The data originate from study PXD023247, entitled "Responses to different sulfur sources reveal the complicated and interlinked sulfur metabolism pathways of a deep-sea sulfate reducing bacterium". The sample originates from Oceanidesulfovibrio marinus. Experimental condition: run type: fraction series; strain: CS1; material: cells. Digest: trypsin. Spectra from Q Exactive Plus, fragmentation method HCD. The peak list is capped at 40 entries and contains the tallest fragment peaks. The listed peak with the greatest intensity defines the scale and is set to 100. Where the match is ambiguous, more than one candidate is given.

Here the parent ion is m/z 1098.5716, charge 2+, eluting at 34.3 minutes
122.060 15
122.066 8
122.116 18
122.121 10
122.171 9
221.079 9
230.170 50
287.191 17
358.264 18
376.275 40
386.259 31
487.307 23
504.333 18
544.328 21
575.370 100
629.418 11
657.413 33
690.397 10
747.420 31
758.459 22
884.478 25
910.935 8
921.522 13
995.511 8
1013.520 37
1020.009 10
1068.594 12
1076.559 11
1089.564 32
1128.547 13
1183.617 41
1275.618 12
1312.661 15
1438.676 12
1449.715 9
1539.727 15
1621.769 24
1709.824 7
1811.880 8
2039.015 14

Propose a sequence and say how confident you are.
1. (+229.16)-GVTGLTYFDEHGDAQK(+229.16) - near certain, 99%

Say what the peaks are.
376.28: y1; 504.33: y2; 575.37: y3; 690.40: y4; 747.42: y5; 884.48: y6; 1013.52: y7; 1128.55: y8; 1275.62: y9; 1438.68: y10; 1539.73: y11; 1709.82: y13; 287.19: b1; 386.26: b2; 487.31: b3; 544.33: b4; 657.41: b5; 758.46: b6; 921.52: b7; 1068.59: b8; 1183.62: b9; 1312.66: b10; 1449.72: b11; 1621.77: b13; 910.94: b15++; 995.51: y7-H2O; 358.26: a2; 629.42: a5; 1089.56: precursor-H2O++; 230.17: whole tag

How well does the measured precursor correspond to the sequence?
A theoretical m/z of 1098.5705 puts the error at +1.0 ppm.

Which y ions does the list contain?
y1, y2, y3, y4, y5, y6, y7, y8, y9, y10, y11 and y13.

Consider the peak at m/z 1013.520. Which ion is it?
m/z 1013.520 is labelled y7, which refers to the last 7 residues (EHGDAQK), charge 1+.